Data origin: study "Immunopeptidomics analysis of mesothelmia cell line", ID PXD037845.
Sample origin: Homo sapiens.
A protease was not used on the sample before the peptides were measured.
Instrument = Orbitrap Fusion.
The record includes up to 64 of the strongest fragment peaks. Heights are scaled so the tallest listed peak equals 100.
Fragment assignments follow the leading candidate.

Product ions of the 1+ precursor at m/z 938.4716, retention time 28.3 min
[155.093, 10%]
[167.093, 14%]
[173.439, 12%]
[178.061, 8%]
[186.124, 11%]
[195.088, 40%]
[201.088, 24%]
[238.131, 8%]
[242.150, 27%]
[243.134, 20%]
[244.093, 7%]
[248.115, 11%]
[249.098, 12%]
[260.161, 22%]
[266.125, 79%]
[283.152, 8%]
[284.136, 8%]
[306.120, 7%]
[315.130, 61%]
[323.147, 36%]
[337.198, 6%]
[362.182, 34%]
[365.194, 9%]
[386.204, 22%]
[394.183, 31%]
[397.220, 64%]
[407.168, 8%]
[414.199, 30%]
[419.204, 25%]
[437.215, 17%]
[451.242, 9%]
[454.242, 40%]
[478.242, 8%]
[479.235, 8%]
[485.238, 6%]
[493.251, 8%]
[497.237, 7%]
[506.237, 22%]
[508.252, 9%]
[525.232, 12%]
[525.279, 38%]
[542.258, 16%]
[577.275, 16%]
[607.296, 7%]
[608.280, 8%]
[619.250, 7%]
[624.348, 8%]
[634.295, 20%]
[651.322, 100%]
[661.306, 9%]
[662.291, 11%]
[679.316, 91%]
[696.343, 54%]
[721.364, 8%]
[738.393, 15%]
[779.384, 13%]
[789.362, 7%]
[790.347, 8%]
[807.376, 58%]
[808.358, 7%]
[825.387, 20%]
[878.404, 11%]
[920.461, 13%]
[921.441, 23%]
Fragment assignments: {"260.161": "y2", "397.220": "y3", "454.242": "y4", "525.279": "y5", "624.348": "y6", "738.393": "y7", "201.088": "b2", "315.130": "b3", "414.199": "b4", "485.238": "b5", "542.258": "b6", "679.316": "b7", "807.376": "b8", "242.150": "y2-H2O", "437.215": "y4-NH3", "508.252": "y5-NH3", "721.364": "y7-NH3", "525.232": "b6-NH3", "661.306": "b7-H2O", "662.291": "b7-NH3", "789.362": "b8-H2O", "790.347": "b8-NH3", "386.204": "a4", "651.322": "a7", "779.384": "a8", "920.461": "parent-H2O", "921.441": "parent-NH3", "167.093": "internal GH-CO", "195.088": "internal GH", "238.131": "internal HQ-CO", "244.093": "internal EN", "266.125": "internal HQ", "323.147": "internal GHQ", "365.194": "internal VAGH", "394.183": "internal AGHQ"}
Ranked matches:
  AENVAGHQI [near certain]
Mods: none
Chemical formula: C39H63N13O14
Calculated mass: 937.4617 Da
Bond coverage: 7 of 8
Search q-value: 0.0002
Precursor neutral mass: 937.464 Da
Order not fixed by the main ion series: A1-E2